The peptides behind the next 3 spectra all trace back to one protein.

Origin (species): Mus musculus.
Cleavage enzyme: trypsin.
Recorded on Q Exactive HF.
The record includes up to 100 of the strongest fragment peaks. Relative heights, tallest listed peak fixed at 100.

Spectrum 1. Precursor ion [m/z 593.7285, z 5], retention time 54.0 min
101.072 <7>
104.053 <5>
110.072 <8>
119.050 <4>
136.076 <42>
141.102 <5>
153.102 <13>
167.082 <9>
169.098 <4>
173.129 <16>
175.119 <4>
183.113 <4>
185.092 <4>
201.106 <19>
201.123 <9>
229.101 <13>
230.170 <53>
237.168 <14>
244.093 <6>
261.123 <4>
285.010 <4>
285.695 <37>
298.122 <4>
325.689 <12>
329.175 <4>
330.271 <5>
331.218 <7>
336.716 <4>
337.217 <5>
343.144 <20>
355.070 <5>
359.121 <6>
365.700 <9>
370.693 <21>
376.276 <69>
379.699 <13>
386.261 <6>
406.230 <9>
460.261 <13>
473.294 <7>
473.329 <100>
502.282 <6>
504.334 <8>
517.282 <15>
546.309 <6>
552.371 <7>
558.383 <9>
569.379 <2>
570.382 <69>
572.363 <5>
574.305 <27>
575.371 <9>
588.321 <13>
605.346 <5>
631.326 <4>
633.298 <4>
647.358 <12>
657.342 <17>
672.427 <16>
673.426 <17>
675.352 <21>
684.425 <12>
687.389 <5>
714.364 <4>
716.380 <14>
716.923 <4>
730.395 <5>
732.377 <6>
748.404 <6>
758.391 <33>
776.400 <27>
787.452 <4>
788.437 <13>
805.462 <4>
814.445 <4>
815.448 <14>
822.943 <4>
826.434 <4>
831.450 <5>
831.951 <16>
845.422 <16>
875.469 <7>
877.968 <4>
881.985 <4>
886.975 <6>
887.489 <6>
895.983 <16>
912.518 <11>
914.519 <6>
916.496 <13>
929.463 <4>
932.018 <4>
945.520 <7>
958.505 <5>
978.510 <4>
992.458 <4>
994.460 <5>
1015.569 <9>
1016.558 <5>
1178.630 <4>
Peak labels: 101.072 = immonium Q, 104.053 = immonium M, 136.076 = immonium Y, 173.129 = int TV-CO, 183.113 = int TV-H2O, 201.106 = int PM-CO, 201.123 = int TV, 229.101 = int PM, 230.170 = cleaved tag, 237.168 = y2^2, 244.093 = int DQ, 261.123 = int YP, 285.695 = y3^2, 331.218 = b1, 343.144 = int PMN, 359.121 = int DDQ, 376.276 = y1, 460.261 = b2, 473.294 = int K[TMT6plex]D, 473.329 = y2, 517.282 = b3, 546.309 = a4, 552.371 = y3-H2O, 558.383 = int TVK[TMT6plex], 570.382 = y3, 572.363 = int VK[TMT6plex]D, 574.305 = b4, 588.321 = int K[TMT6plex]DD, 647.358 = a5, 657.342 = b5-H2O, 675.352 = b5, 684.425 = y4, 687.389 = int VK[TMT6plex]DD, 716.380 = int K[TMT6plex]DDQ, 716.923 = b10^2, 748.404 = a6, 758.391 = b6-H2O, 776.400 = b6, 822.943 = b12-H2O^2, 831.951 = b12^2, 875.469 = b7, 886.975 = b13-H2O^2, 895.983 = b13^2, 912.518 = y6, 945.520 = b14^2, 958.505 = b8-H2O
Candidate peptides:
- [TMT6plex]-TEGGTTVTVK[TMT6plex]DDQVYPMNPPK[TMT6plex], probability 99%

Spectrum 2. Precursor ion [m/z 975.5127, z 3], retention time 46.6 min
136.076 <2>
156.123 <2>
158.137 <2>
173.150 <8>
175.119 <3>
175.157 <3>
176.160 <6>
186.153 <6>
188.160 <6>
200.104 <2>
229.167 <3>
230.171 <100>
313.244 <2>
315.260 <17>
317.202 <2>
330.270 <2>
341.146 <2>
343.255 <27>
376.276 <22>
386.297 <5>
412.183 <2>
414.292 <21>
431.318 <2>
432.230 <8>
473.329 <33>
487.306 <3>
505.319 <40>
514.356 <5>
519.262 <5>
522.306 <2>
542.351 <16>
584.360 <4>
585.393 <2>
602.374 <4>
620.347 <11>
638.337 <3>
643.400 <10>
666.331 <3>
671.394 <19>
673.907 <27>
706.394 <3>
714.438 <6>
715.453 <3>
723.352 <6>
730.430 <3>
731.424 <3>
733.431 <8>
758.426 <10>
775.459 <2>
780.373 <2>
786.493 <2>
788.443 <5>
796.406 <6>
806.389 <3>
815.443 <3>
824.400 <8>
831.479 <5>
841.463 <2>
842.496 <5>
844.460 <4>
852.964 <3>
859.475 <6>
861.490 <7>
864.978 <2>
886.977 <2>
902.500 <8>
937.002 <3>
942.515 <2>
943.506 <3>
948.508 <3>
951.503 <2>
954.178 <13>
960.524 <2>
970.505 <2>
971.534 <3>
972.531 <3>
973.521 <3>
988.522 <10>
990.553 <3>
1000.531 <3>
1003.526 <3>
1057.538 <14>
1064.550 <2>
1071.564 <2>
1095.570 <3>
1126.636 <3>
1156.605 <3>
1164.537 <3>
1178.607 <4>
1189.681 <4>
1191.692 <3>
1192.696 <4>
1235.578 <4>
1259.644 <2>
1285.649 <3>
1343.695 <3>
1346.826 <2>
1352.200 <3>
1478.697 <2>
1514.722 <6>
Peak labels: 200.104 = int AQ, 230.171 = cleaved tag, 315.260 = a1, 343.255 = b1, 376.276 = y1, 386.297 = a2, 414.292 = b2, 487.306 = y2-H2O, 505.319 = y2, 514.356 = a3, 542.351 = b3, 620.347 = y3, 643.400 = a4, 671.394 = b4, 673.907 = y7^2, 730.430 = a5, 731.424 = y8^2, 733.431 = y4, 758.426 = b5, 788.443 = y9^2, 831.479 = a6, 841.463 = b6-H2O, 844.460 = y5-NH3, 852.964 = y10^2, 859.475 = b6, 861.490 = y5, 902.500 = y11^2, 942.515 = b7-CH4SO, 951.503 = y12-NH3^2, 954.178 = precursor-CH4SO^3, 971.534 = y6-H2O, 972.531 = y6-NH3, 1057.538 = b8-CH4SO, 1156.605 = b9-CH4SO, 1285.649 = b10-CH4SO, 1514.722 = b12-CH4SO
Candidate peptides:
- [TMT6plex]-LAQESTM[Oxidation]DVENDK[TMT6plex]QQLDEK[TMT6plex], probability 99%

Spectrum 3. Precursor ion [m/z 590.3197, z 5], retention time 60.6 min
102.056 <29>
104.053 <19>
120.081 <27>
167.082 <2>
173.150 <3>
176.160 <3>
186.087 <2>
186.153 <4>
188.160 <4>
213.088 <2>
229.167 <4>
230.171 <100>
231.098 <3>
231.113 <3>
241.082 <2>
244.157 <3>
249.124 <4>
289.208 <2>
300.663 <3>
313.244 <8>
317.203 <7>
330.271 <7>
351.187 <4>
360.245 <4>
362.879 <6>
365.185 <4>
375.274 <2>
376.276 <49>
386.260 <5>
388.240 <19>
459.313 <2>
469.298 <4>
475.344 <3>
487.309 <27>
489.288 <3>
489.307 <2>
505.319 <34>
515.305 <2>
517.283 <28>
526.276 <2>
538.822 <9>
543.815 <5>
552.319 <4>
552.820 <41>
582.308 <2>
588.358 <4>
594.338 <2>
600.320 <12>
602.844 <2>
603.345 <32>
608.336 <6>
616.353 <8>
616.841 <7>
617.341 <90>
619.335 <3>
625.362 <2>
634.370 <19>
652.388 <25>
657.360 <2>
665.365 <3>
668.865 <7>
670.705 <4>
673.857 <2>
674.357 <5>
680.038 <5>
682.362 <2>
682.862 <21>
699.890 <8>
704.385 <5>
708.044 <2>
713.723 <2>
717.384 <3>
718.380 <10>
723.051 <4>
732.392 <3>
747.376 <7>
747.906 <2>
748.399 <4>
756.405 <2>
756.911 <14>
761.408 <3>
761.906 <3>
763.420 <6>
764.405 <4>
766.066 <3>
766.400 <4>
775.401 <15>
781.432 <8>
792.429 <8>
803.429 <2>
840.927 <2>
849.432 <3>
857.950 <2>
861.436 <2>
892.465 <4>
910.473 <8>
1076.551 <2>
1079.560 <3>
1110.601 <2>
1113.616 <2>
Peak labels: 102.056 = immonium E, 104.053 = immonium M, 120.081 = immonium F, 186.087 = int AN, 213.088 = int ET-H2O, 230.171 = cleaved tag, 231.098 = int ET, 244.157 = y2-H2O^2, 289.208 = a1, 317.203 = b1, 360.245 = a2, 376.276 = y1, 388.240 = b2, 487.309 = y2-H2O, 489.288 = a3, 489.307 = int MK[TMT6plex], 505.319 = y2, 517.283 = b3, 543.815 = b6-H2O^2, 552.820 = b6^2, 588.358 = int TEK[TMT6plex], 600.320 = b4-H2O, 608.336 = b7-H2O^2, 616.353 = int EK[TMT6plex]E, 617.341 = b7^2, 625.362 = y6-H2O^2, 634.370 = y6^2, 652.388 = y3, 673.857 = b8-H2O^2, 680.038 = b12^3, 682.862 = b8^2, 699.890 = y7^2, 718.380 = b9^2, 723.051 = b13^3, 732.392 = int NMK[TMT6plex]E, 747.376 = b5, 747.906 = y8-H2O^2, 748.399 = y8-NH3^2, 756.911 = y8^2, 763.420 = y4-H2O, 764.405 = y4-NH3, 766.066 = b14^3, 766.400 = b10-H2O^2, 775.401 = b10^2, 781.432 = y4, 792.429 = y9^2, 840.927 = b11^2, 849.432 = y10-NH3^2, 857.950 = y10^2, 892.465 = y5-H2O, 910.473 = y5
Candidate peptides:
- [TMT6plex]-SAETEK[TMT6plex]EMANMK[TMT6plex]EEFEK[TMT6plex], probability 99%

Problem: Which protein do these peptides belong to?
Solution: Myosin-1 (Myh1, Q5SX40).